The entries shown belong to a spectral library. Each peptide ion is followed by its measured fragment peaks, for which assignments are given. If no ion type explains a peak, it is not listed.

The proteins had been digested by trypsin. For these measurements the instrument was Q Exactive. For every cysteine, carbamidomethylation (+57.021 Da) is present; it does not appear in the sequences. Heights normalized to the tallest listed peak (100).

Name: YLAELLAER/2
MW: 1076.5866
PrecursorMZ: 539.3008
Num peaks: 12
102.0553 7 Imm-E
136.0757 100 Imm-Y
175.1189 28 y1
185.1286 5 internal LA
201.0864 4 internal AE
249.1595 72 a2
277.1550 31 b2
488.2793 6 y4
601.3668 18 y5
730.4091 16 y6
801.4464 91 y7
914.5223 11 y8
Confidence: 99%